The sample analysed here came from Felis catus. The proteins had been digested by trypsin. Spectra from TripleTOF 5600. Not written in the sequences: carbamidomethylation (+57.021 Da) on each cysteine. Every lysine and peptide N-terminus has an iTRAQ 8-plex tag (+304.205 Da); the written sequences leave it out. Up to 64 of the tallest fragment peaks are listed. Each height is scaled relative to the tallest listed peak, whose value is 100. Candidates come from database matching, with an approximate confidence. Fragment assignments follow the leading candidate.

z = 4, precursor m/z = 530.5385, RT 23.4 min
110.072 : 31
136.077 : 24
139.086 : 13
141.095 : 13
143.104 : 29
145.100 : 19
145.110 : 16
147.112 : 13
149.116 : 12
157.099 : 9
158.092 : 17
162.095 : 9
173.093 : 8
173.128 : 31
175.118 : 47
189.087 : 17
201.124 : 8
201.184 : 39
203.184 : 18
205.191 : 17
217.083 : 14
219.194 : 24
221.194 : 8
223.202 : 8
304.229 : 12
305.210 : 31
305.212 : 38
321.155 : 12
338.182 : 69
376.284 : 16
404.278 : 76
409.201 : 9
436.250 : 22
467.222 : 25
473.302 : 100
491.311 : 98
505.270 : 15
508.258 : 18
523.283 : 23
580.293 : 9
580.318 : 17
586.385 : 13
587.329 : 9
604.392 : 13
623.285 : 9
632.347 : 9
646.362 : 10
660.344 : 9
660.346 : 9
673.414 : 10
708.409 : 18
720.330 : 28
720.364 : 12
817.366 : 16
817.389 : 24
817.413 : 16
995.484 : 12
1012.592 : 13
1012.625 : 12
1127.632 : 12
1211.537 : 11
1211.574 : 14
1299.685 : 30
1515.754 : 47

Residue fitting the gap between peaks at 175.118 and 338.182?
Spacing 163.064 -> tyrosine (Y), residue mass 163.063.

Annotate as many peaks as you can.
175.118 y1, 338.182 y2, 467.222 y3, 580.318 y4, 1012.625 y5, 1127.632 y6, 1299.685 y8, 1515.754 y10, 404.278 b1, 491.311 b2, 604.392 b3, 158.092 y1-17, 321.155 y2-17, 473.302 b2-18, 586.385 b3-18, 673.414 b4-18, 376.284 a1, 173.128 SI-28 internal, 189.087 SE-28 internal, 201.124 SI internal, 217.083 SE internal, 136.077 immonium Y, 305.212 intact tag

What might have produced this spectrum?
VSISEGDDKIEYR [secure]